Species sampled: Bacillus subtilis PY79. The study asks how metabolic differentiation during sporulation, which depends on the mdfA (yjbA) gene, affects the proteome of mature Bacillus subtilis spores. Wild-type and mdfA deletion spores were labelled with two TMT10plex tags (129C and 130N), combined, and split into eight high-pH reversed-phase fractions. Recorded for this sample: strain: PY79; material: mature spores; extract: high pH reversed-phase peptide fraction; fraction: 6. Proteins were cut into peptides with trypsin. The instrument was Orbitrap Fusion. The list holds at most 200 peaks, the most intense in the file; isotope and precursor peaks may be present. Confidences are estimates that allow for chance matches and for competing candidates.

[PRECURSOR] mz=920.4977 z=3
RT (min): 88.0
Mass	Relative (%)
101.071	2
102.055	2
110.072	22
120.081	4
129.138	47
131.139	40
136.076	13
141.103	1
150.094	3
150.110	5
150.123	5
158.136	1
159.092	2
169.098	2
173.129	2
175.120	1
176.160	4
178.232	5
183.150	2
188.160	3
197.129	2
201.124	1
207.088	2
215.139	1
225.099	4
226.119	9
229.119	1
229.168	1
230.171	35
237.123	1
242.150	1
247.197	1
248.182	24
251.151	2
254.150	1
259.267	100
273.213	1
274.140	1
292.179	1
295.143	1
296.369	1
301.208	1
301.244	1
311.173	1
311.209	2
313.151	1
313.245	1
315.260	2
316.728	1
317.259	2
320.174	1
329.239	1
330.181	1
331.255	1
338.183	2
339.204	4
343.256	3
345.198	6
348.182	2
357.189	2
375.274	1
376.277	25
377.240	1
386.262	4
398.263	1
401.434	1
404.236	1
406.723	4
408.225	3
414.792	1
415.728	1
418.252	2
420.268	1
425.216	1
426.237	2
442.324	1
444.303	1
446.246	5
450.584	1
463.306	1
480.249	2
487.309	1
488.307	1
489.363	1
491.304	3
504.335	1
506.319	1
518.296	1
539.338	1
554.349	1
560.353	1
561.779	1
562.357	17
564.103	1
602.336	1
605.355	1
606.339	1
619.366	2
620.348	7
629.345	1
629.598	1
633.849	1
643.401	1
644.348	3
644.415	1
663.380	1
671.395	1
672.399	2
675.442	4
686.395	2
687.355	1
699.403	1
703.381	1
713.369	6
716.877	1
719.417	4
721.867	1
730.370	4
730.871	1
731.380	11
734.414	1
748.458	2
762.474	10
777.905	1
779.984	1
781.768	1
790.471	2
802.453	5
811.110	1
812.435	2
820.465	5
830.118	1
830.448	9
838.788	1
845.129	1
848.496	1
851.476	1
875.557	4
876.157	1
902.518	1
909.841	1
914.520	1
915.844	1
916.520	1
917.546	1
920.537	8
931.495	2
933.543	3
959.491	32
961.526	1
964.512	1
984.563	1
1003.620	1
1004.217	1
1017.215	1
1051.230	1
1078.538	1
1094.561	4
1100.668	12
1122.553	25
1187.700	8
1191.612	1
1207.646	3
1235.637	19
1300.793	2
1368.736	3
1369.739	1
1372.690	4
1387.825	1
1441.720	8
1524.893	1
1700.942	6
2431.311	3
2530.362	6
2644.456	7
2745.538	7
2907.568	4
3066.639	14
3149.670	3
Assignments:
| m/z | ion |
|---|---|
| 101.07 | Imm-Q |
| 102.06 | Imm-E |
| 110.07 | Imm-H |
| 129.14 | reporter ion |
| 131.14 | reporter ion |
| 136.08 | Imm-Y |
| 159.09 | Imm-W |
| 173.13 | SI-28 internal |
| 201.12 | SI internal |
| 207.09 | HS-18 internal |
| 225.10 | HS internal |
| 226.12 | PQ internal |
| 229.12 | VE internal |
| 230.17 | intact tag |
| 242.15 | QL internal |
| 251.15 | LH internal |
| 295.14 | SPQ-18 internal |
| 313.15 | SPQ internal |
| 320.17 | LHS-18 internal |
| 338.18 | LHS internal |
| 339.20 | PQL internal |
| 345.20 | b1 |
| 376.28 | y1 |
| 418.25 | a2 |
| 425.22 | HSIS internal |
| 426.24 | ISPQ internal |
| 446.25 | b2 |
| 562.36 | y2 |
| 644.35 | b4 |
| 675.44 | y3 |
| 703.38 | a5 |
| 713.37 | b5-18 |
| 730.37 | b11^2 |
| 730.87 | b11^2+i |
| 731.38 | b5 |
| 762.47 | y4 |
| 777.91 | b12-18^2 |
| 802.45 | a6 |
| 812.44 | b6-18 |
| 830.45 | b6 |
| 875.56 | y5 |
| 931.50 | a7 |
| 959.49 | b7 |
| 1003.62 | y6 |
| 1094.56 | a8 |
| 1100.67 | y7 |
| 1122.55 | b8 |
| 1187.70 | y8 |
| 1207.65 | a9 |
| 1235.64 | b9 |
| 1300.79 | y9 |
| 1372.69 | b10 |
| 1387.83 | y10 |
| 1441.72 | b11-18 |
Rank 1: [TMT6plex]-DTPTSVEYLHSISPQLSIWK[TMT6plex] (90%)
Modifications: a TMT 6/10/11-plex tag on the N-terminus and a TMT 6/10/11-plex tag on K20
Formula: C121[13C]8H201N27[15N]2O37
Matched intensity: 55%
From protein: Penicillin-binding protein 4 (pbpD, P40750)
Residues: 598-617
Organism: Bacillus subtilis
Neutral mass: 2758.471 Da
Order taken from the database: P3-T4